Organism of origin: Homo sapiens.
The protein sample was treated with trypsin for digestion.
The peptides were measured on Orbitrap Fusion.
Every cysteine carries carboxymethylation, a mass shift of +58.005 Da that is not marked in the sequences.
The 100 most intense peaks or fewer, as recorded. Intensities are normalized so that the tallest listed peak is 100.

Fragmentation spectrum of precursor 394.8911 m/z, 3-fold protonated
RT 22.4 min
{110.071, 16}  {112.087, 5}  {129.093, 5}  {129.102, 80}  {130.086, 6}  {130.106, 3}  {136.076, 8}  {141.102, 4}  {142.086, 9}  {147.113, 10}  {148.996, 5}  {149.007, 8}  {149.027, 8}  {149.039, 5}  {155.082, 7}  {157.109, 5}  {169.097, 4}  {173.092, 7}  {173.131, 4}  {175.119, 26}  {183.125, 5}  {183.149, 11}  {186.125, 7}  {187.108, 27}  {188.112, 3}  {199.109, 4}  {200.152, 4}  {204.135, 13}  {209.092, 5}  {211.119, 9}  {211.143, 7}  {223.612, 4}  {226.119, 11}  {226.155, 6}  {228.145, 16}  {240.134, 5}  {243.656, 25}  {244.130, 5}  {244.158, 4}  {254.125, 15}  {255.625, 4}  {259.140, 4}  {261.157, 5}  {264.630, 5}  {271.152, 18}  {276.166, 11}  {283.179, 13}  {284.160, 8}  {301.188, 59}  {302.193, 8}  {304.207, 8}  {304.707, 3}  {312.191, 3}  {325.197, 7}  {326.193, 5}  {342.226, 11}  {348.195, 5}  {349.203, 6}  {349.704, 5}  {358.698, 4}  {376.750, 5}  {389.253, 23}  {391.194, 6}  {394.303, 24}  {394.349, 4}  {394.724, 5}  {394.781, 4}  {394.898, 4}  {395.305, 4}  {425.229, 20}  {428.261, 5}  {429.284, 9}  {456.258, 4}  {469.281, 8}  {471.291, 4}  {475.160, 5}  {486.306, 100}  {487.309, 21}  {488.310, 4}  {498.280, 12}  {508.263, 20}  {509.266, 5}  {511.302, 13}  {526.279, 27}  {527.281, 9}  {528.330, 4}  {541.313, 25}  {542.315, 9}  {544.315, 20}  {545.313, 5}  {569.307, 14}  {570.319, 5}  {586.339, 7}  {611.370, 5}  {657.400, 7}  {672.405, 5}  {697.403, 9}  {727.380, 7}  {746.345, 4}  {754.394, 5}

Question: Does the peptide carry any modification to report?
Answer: Nope.

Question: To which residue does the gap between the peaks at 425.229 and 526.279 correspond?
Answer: The observed gap, 101.050, agrees with the residue mass of threonine (T), 101.048.

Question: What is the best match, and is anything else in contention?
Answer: NRPGTLDKPGK [confident]

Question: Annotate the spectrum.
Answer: 112.087 imm. R-NH3; 129.102 y1-H2O; 130.086 y1-NH3; 130.106 y1-H2O iso1; 147.113 y1; 186.125 y2-H2O; 187.108 y2-NH3; 188.112 y2-NH3 iso1; 204.135 y2; 254.125 b2-NH3; 271.152 b2; 283.179 y3-H2O; 284.160 y3-NH3; 301.188 y3; 302.193 y3 iso1; 425.229 b4; 429.284 y4; 498.280 a5; 508.263 b5-H2O; 509.266 b5-H2O iso1; 526.279 b5; 527.281 b5 iso1; 544.315 y5; 545.313 y5 iso1; 657.400 y6; 754.394 b7

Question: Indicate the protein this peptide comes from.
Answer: Sickle tail protein homolog (KIAA1217, Q5T5P2), residues 1756 to 1766.

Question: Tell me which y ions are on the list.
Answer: y1, y2, y3, y4, y5 and y6.

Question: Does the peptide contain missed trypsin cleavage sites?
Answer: Zero missed sites.

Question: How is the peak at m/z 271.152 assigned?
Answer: The m/z 271.152 peak is b2, meaning the first 2 residues (NR), charge 1+.